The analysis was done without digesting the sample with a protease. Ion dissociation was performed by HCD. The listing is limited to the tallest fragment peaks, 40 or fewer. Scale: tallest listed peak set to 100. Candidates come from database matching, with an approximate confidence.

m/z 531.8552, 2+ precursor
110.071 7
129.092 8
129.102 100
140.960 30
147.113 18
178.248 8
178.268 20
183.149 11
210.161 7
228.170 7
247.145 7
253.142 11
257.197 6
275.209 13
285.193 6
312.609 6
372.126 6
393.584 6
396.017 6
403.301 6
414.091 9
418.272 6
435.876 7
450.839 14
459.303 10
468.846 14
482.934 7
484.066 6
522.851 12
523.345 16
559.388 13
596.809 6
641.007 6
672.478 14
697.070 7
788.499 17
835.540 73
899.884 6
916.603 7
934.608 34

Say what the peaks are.
y1-18: 129.102
y1: 147.113
b2-18: 210.161
b2: 228.170
y2-18: 257.197
y2: 275.209
internal GVK: 285.193
y3: 403.301
y7^2: 418.272
y8-17^2: 459.303
p-18^2: 522.851
p-17^2: 523.345
y5: 559.388
y6: 672.478
b7: 788.499
y7: 835.540
b8: 916.603
y8: 934.608

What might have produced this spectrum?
{"KVYLGVKKK": "99%"}

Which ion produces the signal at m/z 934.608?
That peak, m/z 934.608, is y8: the last 8 residues (VYLGVKKK), charge 1+.

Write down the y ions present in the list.
y1, y2, y3, y5, y6, y7 and y8.

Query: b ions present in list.
b2, b7 and b8.